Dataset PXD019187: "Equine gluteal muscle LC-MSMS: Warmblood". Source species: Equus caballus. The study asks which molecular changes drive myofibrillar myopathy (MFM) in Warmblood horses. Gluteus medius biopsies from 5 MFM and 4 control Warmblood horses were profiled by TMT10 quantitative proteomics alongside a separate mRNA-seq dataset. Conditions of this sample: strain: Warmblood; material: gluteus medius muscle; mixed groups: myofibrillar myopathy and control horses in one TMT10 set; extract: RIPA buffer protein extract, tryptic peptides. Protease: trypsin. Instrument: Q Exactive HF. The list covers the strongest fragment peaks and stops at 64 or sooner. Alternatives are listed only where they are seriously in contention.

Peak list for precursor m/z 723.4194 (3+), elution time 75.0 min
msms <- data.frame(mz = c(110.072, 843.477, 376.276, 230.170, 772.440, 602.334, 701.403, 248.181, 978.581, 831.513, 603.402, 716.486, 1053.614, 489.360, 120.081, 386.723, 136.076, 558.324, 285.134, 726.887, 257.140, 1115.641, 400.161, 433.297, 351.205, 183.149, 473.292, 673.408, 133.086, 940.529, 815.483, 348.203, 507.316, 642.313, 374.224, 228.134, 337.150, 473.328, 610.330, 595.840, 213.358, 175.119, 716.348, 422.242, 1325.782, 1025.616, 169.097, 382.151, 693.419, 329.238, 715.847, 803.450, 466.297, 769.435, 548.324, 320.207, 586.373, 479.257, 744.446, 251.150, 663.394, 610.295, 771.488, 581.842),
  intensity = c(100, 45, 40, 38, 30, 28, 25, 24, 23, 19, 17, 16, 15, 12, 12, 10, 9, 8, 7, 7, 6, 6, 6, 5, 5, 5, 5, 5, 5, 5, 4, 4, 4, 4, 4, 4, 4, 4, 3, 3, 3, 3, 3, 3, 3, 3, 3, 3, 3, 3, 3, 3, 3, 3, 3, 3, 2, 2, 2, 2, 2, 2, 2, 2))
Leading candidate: (tmt)-GSVEVAAPLHFDLNIK(tmt) [99%]
Precursor mass error: -2.0 ppm
Explained intensity: 80%
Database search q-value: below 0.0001
Organism: Equus caballus
Order not shown by the fragments: G1-S2
Peak identities: 376.28 -> y1; 489.36 -> y2; 603.40 -> y3; 716.49 -> y4; 831.51 -> y5; 978.58 -> y6; 1115.64 -> y7; 558.32 -> y7 2+; 1325.78 -> y9; 663.39 -> y9 2+; 374.22 -> b2; 473.29 -> b3; 602.33 -> b4; 701.40 -> b5; 772.44 -> b6; 843.48 -> b7; 940.53 -> b8; 1053.61 -> b9; 595.84 -> b10 2+; 726.89 -> b12 2+; 586.37 -> y3-NH3; 673.41 -> a5; 744.45 -> a6; 815.48 -> a7; 1025.62 -> a9; 169.10 -> internal-AP; 228.13 -> internal-LN; 251.15 -> internal-LH; 257.14 -> internal-HF-CO; 285.13 -> internal-HF; 348.20 -> internal-PLH; 400.16 -> internal-HFD; 610.30 -> internal-PLHFD; 110.07 -> imm. H; 120.08 -> imm. F; 230.17 -> intact tag